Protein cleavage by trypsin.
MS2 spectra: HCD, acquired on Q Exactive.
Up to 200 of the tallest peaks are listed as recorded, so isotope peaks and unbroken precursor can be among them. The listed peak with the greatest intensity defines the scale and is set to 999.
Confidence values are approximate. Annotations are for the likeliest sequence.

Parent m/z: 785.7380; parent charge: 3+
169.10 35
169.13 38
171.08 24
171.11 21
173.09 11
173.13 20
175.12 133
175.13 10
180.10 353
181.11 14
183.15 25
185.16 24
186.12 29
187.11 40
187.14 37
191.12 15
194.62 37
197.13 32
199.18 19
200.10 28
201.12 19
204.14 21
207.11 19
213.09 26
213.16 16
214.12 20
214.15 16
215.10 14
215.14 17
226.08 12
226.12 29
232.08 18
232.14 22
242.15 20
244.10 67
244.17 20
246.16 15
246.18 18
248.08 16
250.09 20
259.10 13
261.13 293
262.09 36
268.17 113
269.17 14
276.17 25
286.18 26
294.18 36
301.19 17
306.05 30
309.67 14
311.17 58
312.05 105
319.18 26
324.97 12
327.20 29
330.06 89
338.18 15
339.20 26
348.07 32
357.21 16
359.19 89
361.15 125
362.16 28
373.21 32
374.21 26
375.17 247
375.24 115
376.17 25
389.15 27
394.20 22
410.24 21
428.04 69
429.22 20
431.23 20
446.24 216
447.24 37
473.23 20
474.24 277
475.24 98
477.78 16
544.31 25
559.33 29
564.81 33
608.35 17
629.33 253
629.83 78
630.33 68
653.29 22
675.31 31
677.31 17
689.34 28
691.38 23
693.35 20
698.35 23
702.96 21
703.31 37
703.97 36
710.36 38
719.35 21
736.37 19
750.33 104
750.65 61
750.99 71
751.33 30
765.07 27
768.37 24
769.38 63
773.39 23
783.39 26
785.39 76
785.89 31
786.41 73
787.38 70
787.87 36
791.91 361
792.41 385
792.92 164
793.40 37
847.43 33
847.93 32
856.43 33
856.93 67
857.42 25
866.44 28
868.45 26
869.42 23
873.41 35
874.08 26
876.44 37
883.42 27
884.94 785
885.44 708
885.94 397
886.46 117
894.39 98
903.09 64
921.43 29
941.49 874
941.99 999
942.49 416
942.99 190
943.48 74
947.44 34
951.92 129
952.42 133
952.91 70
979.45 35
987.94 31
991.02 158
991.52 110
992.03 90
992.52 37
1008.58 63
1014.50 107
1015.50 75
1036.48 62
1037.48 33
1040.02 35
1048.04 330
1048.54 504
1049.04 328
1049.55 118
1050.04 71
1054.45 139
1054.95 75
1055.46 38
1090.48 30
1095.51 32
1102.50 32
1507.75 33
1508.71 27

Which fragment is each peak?
y1: 175.12
y3: 375.24
y10²⁺: 564.81
y11²⁺: 629.33
y14²⁺: 791.91
y15²⁺: 856.43
y16²⁺: 884.94
y17²⁺: 941.49
y18²⁺: 991.02
y19²⁺: 1048.04
b2: 261.13
b3: 375.17
b4: 474.24
b7: 773.39
y4-NH3: 473.23
y14-NH3²⁺: 783.39
y15-H2O²⁺: 847.43
y16-NH3²⁺: 876.44
b2-CH4SO: 197.13
b3-CH4SO: 311.17
b4-CH4SO: 410.24
a4: 446.24
int IG: 171.11
int IS-CO: 173.13
int VI-CO: 185.16
int NV-CO: 186.12
int IS: 201.12
int VI: 213.16
int NV: 214.12
int M[Oxidation]N: 262.09
int GPI: 268.17
int NVI: 327.20
int M[Oxidation]NV: 361.15
int M[Oxidation]NV isotope: 362.16
b3 isotope: 376.17
a4 isotope: 447.24
b4 isotope: 475.24
y11²⁺ isotope: 629.83
y11²⁺ 2nd isotope: 630.33
y14²⁺ isotope: 792.41
y14²⁺ 2nd isotope: 792.92
y15-H2O²⁺ isotope: 847.93
y16²⁺ isotope: 885.44
y16²⁺ 2nd isotope: 885.94
y17²⁺ isotope: 941.99
y17²⁺ 2nd isotope: 942.49
y17²⁺ 3rd isotope: 942.99
y18²⁺ isotope: 991.52
y18²⁺ 2nd isotope: 992.03
y19²⁺ isotope: 1048.54
y19²⁺ 2nd isotope: 1049.04

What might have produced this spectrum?
IM[Oxidation]NVIGEPIDEQGPIRSDISR
Reliability: 99%
Likely also present: VSVVASTEGGMDIEDVAHSTPEK, charge 3, m/z 786.71; its peaks: b2 187.11, b3 286.18, y3 373.21, y6 698.35, y8 868.45